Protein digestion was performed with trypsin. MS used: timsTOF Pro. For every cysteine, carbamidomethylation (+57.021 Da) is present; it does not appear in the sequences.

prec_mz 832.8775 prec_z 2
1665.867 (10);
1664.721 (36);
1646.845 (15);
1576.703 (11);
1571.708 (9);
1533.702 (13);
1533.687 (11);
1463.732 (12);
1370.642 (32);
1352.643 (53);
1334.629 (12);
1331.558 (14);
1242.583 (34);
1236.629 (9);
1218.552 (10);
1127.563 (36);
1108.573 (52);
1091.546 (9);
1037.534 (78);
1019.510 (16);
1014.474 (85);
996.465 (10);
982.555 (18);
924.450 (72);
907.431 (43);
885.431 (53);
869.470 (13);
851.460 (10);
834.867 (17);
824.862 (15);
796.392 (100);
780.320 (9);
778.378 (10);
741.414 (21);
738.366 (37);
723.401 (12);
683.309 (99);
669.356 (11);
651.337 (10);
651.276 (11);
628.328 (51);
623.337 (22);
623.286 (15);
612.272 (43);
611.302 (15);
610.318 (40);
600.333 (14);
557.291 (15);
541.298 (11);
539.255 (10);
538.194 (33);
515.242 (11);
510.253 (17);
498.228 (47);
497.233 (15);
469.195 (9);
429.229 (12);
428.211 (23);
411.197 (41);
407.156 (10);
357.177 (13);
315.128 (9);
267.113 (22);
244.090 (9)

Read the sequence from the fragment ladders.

From precursor m/z 832.8775 and charge 2+, the neutral mass comes to 1663.740 Da.

Start at 19.018 (water plus a proton) and follow the y series from the C-terminus:
y(n) 510.253: +491.235 = a gap of unknown composition
y(n) 623.337: +113.084 = L/I
y(n) 738.366: +115.029 = D
y(n) 885.431: +147.065 = F
y(n) 1014.474: +129.043 = E
y(n) 1127.563: +113.089 = L/I
y(n) 1242.583: +115.020 = D
y(n) 1370.642: +128.059 = Q
y(n) 1533.702: +163.060 = Y
Between the last y ion and the whole peptide (MH+): 131.05 = M

The b-ion series, read from the N-terminus, with a start of 1.007 (one proton):
b(n) 538.194: +537.187 = a gap of unknown composition
b(n) 651.276: +113.082 = L/I
b(n) 780.320: +129.044 = E

What the steps support is MYQDLEFDL[491.235]; they leave the rest open. Each L may be isoleucine.

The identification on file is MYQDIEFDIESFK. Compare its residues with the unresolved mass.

Gap 491.235 -> ESFK (491.238)
The whole peptide comes to 1663.744 Da, against 1663.740 measured.

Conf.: almost certain, 99%
What each peak is: 510.253 [y4] | 623.337 [y5 +I] | 738.366 [y6 +D] | 885.431 [y7 +F] | 1014.474 [y8 +E] | 1127.563 [y9 +I] | 1242.583 [y10 +D] | 1370.642 [y11 +Q] | 1533.702 [y12 +Y] | 538.194 [b4] | 651.276 [b5 +I] | 780.320 [b6 +E] | 996.465 [y8-H2O] | 1352.643 [y11-H2O] | 267.113 [a2] | 623.286 [a5] | 357.177 [QDI internal] | 407.156 [YQD internal]